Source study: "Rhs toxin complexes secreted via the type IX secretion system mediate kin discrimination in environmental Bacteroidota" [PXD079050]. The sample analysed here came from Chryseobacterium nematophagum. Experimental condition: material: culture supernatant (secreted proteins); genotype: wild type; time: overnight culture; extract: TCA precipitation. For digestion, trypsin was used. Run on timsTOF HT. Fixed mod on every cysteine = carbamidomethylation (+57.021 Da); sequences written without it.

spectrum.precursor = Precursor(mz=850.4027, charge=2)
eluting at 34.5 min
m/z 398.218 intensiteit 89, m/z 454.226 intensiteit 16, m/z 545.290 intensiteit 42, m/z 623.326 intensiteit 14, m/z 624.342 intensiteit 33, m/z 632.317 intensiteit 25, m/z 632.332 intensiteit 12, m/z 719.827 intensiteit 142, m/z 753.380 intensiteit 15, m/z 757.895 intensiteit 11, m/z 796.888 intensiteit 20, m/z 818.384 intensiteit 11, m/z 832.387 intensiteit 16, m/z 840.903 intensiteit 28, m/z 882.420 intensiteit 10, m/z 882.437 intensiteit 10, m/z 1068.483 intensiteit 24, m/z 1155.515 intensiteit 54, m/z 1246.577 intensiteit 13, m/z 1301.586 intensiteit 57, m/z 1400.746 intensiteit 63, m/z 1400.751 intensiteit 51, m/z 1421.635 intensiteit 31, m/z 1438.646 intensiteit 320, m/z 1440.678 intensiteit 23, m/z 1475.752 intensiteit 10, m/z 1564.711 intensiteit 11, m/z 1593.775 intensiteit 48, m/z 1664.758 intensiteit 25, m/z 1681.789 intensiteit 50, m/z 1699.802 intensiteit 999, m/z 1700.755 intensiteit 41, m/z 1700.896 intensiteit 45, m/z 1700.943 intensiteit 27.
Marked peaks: 398.218 is b(3), 454.226 is y(4), 545.290 is b(4), 624.342 is y(6), 632.317 is b(5), 753.380 is y(7), 818.384 is b(7), 882.420 is y(8), 1068.483 is y(10), 1155.515 is y(11), 1246.577 is b(11), 1421.635 is y(13)-18, 1699.802 is prec
Possible peptides:
1. FIHFSGEEQ(deam)GLYGSK (confidence 98%)
Chemical formula: C78H110N18O25
Residues the ladder does not order: F1-H3, G6-E7, G10-L11, Y12-K15